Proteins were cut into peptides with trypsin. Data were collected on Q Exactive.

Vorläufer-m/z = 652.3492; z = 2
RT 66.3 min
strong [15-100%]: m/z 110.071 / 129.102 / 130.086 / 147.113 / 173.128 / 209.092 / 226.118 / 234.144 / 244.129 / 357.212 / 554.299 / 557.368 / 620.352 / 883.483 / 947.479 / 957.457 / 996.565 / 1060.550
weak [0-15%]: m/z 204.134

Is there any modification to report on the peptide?
Yes. What should be reported: oxidation on M5.

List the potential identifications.
DKLNM[+15.9949]EPLLSK
Reliability: 0.99

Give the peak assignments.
[(129.102, "y1-H2O+"), (130.086, "y1-NH3+"), (147.113, "y1+"), (226.118, "b2-H2O+"), (234.144, "y2+"), (244.129, "b2+"), (357.212, "b3+"), (557.368, "y5+"), (620.352, "precursor-CH4SO++"), (883.483, "y8-CH4SO+"), (947.479, "y8+"), (957.457, "b8+"), (996.565, "y9-CH4SO+"), (1060.550, "y9+")]

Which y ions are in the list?
y1, y2, y5, y8 and y9.

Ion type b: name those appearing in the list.
b2, b3 and b8.

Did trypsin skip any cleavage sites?
The enzyme failed to cut after K2, giving a count of 1.

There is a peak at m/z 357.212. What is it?
Peak m/z 357.212 -> b3+: the first 3 residues (DKL), charge 1+.